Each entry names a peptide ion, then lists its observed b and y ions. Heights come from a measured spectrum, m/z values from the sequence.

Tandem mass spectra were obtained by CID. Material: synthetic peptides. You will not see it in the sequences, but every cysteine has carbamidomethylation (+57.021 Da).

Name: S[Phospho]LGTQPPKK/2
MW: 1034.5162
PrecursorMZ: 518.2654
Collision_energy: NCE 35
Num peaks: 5
378.224 10 y7^2+
434.766 20 y8^2+
469.313 999 y4
698.420 10 y6
755.441 20 y7

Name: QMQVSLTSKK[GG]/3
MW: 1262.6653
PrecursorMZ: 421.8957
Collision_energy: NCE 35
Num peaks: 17
238.645 40 y3^2+
260.106 70 b2
261.156 110 y1
289.169 519 y4^2+
345.711 250 y5^2+
388.165 30 b3
389.251 789 y2
438.761 220 y7^2+
476.283 529 y3
487.233 90 b4
502.790 170 y8^2+
568.311 50 y9^2+
574.265 150 b5
577.330 999 y4
687.349 100 b6
690.414 160 y5
777.446 30 y6

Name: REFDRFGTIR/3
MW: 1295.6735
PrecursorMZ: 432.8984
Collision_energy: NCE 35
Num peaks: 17
175.119 170 y1
217.113 30 b3^2+
286.151 70 b2
288.203 110 y2
297.174 10 y5^2+
352.677 170 b5^2+
375.224 999 y6^2+
389.251 70 y3
426.212 260 b6^2+
446.272 110 y4
454.722 30 b7^2+
505.246 100 b8^2+
506.272 150 y8^2+
548.246 689 b4
561.788 130 b9^2+
570.793 120 y9^2+
593.341 150 y5

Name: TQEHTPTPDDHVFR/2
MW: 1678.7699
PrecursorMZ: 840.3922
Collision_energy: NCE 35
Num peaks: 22
322.187 22 y2
359.156 11 b3
496.215 76 b4
558.315 380 y4
561.739 22 b10^2+
592.788 11 y10^2+
597.263 348 b5
661.318 87 y11^2+
673.342 185 y5
725.839 54 y12^2+
753.336 11 b13^2+
795.363 65 b7
885.421 141 y7
986.469 22 y8
1007.443 98 b9
1083.522 999 y9
1122.470 239 b10
1184.569 195 y10
1321.628 22 y11
1358.597 22 b12
1450.671 11 y12
1505.666 33 b13

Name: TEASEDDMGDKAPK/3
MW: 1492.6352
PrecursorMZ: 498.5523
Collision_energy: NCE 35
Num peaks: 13
231.098 160 b2
302.135 30 b3
373.697 70 y7^2+
431.210 20 y8^2+
443.298 10 y4
488.724 30 y9^2+
553.245 20 y10^2+
596.761 210 y11^2+
615.346 20 y6
632.280 999 y12^2+
633.236 759 b6
696.801 70 y13^2+
748.263 20 b7

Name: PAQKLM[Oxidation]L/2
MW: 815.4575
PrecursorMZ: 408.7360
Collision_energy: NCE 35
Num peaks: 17
132.102 20 y1
169.097 380 b2
213.129 50 b4^2+
260.662 250 y4^2+
269.671 20 b5^2+
279.137 150 y2
297.156 200 b3
324.691 40 y5^2+
343.189 480 b6^2+
360.210 110 y6^2+
392.221 180 y3
425.251 70 b4
520.316 240 y4
538.335 320 b5
648.375 999 y5
685.370 50 b6
719.412 480 y6

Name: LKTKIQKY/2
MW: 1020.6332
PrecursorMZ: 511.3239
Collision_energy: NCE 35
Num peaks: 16
182.081 30 y1
242.186 360 b2
292.710 20 b5^2+
310.176 120 y2
343.234 60 b3
390.734 20 y6^2+
420.787 799 b7^2+
438.235 60 y3
454.782 220 y7^2+
471.329 90 b4
551.319 110 y4
584.413 70 b5
679.414 170 y5
712.472 160 b6
780.461 999 y6
840.567 70 b7

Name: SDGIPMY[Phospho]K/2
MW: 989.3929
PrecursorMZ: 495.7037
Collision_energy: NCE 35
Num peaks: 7
203.066 20 b2
260.088 70 b3
309.621 20 y4^2+
373.172 370 b4
452.188 10 y7^2+
618.236 999 y4
788.341 50 y6

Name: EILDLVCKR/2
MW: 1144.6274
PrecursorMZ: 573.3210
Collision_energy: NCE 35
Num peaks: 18
175.119 60 y1
243.134 170 b2
303.214 50 y2
338.202 360 y5^2+
356.218 20 b3
395.716 140 y6^2+
452.258 999 y7^2+
463.245 410 y3
471.245 190 b4
508.800 280 y8^2+
562.313 460 y4
584.329 50 b5
675.397 519 y5
683.397 50 b6
790.424 589 y6
843.428 20 b7
903.508 559 y7
971.523 30 b8

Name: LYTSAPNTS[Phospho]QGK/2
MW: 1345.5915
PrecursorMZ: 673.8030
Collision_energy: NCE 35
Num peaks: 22
204.134 10 y2
277.155 150 b2
332.193 10 y3
357.645 20 y6^2+
378.202 110 b3
406.171 20 y7^2+
441.689 20 y8^2+
465.234 20 b4
485.206 10 y9^2+
499.191 50 y4
536.271 699 b5
600.239 30 y5
617.261 80 y11^2+
633.324 40 b6
714.282 40 y6
747.367 20 b7
811.335 999 y7
848.415 30 b8
882.372 170 y8
969.404 200 y9
1070.451 300 y10
1200.493 20 b11

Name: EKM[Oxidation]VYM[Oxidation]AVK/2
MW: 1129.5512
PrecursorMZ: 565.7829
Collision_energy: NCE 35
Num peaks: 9
405.180 125 b3
464.254 250 y4
492.730 250 b8^2+
501.262 375 y8^2+
627.317 624 y5
667.312 375 b5
726.385 500 y6
873.421 999 y7
984.453 250 b8

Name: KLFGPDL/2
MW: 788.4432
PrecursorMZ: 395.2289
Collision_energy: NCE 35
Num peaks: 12
132.102 230 y1
242.186 410 b2
247.129 110 y2
329.682 90 b6^2+
344.182 170 y3
389.255 619 b3
401.203 330 y4
446.276 150 b4
543.329 90 b5
548.271 789 y5
658.356 999 b6
661.356 20 y6

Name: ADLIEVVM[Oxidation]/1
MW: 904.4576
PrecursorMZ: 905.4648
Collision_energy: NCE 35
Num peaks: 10
265.122 30 y2
300.155 30 b3
364.190 60 y3
413.239 40 b4
493.233 150 y4
542.282 130 b5
606.317 50 y5
641.350 819 b6
719.401 40 y6
740.419 999 b7

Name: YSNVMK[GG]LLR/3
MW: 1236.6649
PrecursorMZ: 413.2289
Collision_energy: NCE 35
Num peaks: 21
175.119 190 y1
201.147 20 y3^2+
251.103 140 b2
288.203 569 y2
322.216 809 y4^2+
365.146 100 b3
387.736 839 y5^2+
401.287 999 y3
419.200 20 b6^2+
437.271 220 y6^2+
464.214 330 b4
475.742 60 b7^2+
494.292 370 y7^2+
532.284 20 b8^2+
537.808 490 y8^2+
595.254 230 b5
643.425 210 y4
774.465 80 y5
837.392 30 b6
873.534 10 y6
950.476 20 b7